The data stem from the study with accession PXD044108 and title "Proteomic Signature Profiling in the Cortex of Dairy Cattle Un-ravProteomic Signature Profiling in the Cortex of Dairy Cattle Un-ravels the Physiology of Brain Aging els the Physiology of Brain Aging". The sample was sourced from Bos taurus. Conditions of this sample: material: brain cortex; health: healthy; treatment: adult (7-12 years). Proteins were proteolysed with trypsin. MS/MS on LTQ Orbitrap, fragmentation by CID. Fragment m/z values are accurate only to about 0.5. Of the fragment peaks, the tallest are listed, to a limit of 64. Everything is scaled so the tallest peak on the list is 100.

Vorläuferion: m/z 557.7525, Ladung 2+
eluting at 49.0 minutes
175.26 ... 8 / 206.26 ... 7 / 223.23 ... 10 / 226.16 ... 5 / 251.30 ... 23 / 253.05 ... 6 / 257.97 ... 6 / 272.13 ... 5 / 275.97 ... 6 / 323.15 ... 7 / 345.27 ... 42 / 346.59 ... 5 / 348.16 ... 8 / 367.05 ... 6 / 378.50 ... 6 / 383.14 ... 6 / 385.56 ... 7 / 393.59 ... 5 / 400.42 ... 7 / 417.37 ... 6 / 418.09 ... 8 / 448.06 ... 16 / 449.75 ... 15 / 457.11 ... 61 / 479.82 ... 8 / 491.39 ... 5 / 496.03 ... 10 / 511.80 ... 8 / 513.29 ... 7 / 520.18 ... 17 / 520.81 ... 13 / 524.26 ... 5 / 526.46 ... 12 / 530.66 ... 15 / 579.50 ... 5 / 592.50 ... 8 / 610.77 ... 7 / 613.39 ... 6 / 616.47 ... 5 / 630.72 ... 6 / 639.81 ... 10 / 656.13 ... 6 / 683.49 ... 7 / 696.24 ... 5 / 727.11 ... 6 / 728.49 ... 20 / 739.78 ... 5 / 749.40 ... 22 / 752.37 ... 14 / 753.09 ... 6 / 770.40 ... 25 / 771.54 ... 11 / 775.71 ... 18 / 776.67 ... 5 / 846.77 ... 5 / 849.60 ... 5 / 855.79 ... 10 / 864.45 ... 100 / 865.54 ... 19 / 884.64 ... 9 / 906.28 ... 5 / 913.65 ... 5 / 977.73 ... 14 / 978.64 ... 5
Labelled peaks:
- y_7, 864.45
- y_3, 345.27
- b_6, 770.40
- b_2, 251.30
- y_6, 749.40
- y_7 iso1, 865.54
- b_6-18, 752.37
- y_8, 977.73
- b_4, 526.46
- b_6 iso1, 771.54
- a_2, 223.23
- b_3-18, 348.16
- y_1, 175.26
- y_8 iso1, 978.64
Putative peptide: HLDC(+57.02)EDLGR, near certain
Elemental formula: C44H71N15O17S; Error: +2.8 ppm; Cleavages seen: 6 of 8; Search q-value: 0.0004; Taxon: Bos taurus